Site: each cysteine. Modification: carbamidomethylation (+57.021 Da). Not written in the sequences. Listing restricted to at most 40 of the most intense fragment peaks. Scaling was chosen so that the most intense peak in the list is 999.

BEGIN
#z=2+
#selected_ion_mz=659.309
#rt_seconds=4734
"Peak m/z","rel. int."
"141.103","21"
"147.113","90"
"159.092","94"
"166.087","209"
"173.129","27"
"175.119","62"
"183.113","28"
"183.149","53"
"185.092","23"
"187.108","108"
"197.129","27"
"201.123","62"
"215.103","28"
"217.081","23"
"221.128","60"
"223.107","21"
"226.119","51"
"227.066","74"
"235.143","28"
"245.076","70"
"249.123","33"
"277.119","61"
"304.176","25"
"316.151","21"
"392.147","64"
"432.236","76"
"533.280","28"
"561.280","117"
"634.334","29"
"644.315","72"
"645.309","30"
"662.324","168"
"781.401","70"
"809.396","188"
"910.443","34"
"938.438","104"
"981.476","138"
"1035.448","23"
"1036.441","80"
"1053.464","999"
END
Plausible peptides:
#1 RFQETFEDVF [confident]
Molecular formula: C61H84N14O19; Theoretical neutral mass: 1316.6037 Da; Explained intensity: 78%; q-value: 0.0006; Protein match: Tartrate-resistant acid phosphatase type 5 (ACP5, F6WFF6); Protein positions: 85-94; Precursor neutral mass: 1316.603 Da; Specificity: one end was not made by the enzyme
Identified fragments: y1 166.09, int(DV-CO) 187.11, int(DV) 215.10, int(ED-CO) 217.08, int(TF-CO) 221.13, int(ED-H2O) 227.07, int(ED) 245.08, int(TF) 249.12, int(FE) 277.12, b2 304.18, int(FED) 392.15, b3 432.24, a4 533.28, b4 561.28, a5 634.33, b5-H2O 644.32, b5 662.32, a6 781.40, b6 809.40, a7 910.44, b7 938.44, b8-H2O 1035.45, b8-NH3 1036.44, b8 1053.46

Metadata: In terms of species, the sample is from Equus caballus. Digestion was done with trypsin. The peptide ions were fragmented by HCD.